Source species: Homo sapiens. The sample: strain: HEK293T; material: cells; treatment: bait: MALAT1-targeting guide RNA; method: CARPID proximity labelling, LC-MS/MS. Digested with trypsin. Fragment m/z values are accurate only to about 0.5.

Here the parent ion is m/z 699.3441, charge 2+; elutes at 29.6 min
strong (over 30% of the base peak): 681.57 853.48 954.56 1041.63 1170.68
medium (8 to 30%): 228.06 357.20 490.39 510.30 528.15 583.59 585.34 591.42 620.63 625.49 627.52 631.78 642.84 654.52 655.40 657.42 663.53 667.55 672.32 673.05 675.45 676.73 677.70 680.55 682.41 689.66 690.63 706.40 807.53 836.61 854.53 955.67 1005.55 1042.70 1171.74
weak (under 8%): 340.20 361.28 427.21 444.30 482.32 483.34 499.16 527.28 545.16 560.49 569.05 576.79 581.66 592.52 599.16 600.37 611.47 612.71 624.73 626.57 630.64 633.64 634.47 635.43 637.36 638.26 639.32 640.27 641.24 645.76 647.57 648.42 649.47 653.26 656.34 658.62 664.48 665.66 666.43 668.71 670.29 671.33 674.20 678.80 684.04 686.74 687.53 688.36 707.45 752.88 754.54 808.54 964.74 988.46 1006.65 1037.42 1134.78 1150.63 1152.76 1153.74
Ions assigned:
* 1041.63 = y9
* 853.48 = y7
* 954.56 = y8
* 1170.68 = y10
* 1171.74 = y10 M+1
* 591.42 = y5
* 1042.70 = y9 M+1
* 675.45 = b6-NH3
* 854.53 = y7 M+1
* 955.67 = y8 M+1
* 706.40 = y6
* 228.06 = b2
* 357.20 = b3
* 807.53 = b7
* 642.84 = y11++
* 490.39 = y4
* 688.36 = y6-H2O
* 527.28 = b5-H2O
* 1150.63 = b10
* 444.30 = b4
* 340.20 = b3-NH3
* 707.45 = y6 M+1
* 592.52 = y5 M+1
* 361.28 = y3
* 808.54 = b7 M+1
Candidates, best first:
- LNESTFDTQ[Deamidated]ITK | 98%
PTMs: deamidation on Q9
Monoisotopic mass: 1396.6722 Da
Error: +1.0 ppm
Share of listed intensity explained: 38%
Measured neutral mass: 1396.674 Da
Residues the ladder does not order: T11-K12